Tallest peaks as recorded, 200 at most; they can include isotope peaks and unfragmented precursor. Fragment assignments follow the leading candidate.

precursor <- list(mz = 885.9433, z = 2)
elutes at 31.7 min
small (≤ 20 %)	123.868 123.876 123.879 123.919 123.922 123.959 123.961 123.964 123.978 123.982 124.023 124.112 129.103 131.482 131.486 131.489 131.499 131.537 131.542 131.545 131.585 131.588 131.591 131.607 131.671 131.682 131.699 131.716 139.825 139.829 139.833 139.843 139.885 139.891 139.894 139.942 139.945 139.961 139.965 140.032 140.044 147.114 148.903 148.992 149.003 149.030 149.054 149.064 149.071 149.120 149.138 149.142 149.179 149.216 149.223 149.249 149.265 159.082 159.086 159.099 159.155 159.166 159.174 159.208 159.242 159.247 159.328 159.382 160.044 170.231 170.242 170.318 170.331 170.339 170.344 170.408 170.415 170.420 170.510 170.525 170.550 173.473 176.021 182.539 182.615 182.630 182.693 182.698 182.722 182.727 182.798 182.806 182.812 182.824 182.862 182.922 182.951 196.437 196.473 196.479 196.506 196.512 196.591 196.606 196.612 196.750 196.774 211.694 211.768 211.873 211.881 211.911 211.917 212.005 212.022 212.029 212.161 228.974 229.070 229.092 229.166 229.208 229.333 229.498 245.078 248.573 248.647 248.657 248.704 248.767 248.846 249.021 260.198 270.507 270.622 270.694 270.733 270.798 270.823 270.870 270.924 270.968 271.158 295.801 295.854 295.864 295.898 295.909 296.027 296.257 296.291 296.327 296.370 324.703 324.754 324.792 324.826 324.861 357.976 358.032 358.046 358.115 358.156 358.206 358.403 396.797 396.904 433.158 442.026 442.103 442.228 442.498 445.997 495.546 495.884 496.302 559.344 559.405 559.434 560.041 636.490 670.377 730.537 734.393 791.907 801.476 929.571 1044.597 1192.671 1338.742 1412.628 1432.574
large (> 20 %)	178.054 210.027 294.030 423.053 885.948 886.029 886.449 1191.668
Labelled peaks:
- 147.114: y1 +K
- 260.198: y2 +L
- 559.344: y5 +AEV
- 801.476: y7 +LE
- 929.571: y8 +K
- 1044.597: y9 +D
- 1191.668: y10 +F
- 1338.742: y11 +F
- 734.393: y12 2+ +E
- 791.907: y13 2+ +D
- 433.158: b4
- 1412.628: b12
- 129.103: y1-H2O
- 670.377: y6-H2O
- 885.948: prec 2+
- 886.449: prec 2+ isotope
- 1192.671: y10 isotope
Proposed sequence: STDEFFDKLEAEVLK, probability 90%
Calculated mass: 1769.8723 Da | Mass error: -0.2 ppm | Matched intensity: 15% | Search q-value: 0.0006 | Protein match: Putative PQQ biosynthesis protein C (pqqC, Q1PYI1) | Location: 4-18 | Cleavage: one end was not made by the enzyme | Residues the ladder does not order: S1-T2, L9-E10, A11-E12

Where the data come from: The sample under study is from Candidatus Kuenenia stuttgartensis. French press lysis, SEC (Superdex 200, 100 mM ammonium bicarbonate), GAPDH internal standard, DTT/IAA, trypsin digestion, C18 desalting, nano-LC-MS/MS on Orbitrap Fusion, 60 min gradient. Sample conditions: run type: fraction series; strain: CSTR1; material: cell extract; extract: size exclusion fraction F18 (0.5 mL); fraction: F18. The protein sample was treated with trypsin for digestion. Precursors were fragmented using HCD; instrument: Orbitrap Fusion.